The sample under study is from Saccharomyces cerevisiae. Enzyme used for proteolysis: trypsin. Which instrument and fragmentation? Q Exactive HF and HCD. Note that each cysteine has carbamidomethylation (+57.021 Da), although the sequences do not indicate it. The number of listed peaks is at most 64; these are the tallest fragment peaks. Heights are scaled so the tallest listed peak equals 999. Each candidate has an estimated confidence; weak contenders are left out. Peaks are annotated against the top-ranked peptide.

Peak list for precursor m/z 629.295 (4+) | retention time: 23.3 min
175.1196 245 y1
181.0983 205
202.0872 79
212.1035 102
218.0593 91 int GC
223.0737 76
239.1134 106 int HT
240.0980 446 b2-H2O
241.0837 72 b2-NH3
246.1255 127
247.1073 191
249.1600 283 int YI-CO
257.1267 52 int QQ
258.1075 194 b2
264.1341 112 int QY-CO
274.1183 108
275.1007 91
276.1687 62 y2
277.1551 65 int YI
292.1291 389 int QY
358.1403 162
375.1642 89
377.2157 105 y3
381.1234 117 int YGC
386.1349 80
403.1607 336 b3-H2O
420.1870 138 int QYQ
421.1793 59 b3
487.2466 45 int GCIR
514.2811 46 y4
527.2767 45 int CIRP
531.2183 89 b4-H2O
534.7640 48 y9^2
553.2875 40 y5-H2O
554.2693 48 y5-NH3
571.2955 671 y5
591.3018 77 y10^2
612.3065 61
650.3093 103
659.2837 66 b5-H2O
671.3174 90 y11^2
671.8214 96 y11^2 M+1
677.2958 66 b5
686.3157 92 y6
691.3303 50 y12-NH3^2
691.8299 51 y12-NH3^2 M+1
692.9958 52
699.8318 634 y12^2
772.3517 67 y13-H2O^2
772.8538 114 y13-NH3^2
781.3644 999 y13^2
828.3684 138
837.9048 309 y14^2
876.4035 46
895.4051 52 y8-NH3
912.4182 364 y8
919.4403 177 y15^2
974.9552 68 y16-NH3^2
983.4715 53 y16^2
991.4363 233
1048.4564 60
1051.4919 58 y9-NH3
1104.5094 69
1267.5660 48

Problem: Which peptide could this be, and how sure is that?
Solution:
1) EQYQQYIYGCIRPEDGHTTR (0.99)

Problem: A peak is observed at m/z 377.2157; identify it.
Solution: The peak at m/z 377.2157 is assigned to y3, which represents the last 3 residues (TTR), charge 1+.

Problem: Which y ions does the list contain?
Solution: y1, y2, y3, y4, y5, y6, y8, y9, y10, y11, y12, y13, y14, y15 and y16.

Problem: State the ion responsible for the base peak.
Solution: You are looking at y13^2 at m/z 781.3644, which corresponds to the last 13 residues (YGCIRPEDGHTTR), charge 2+.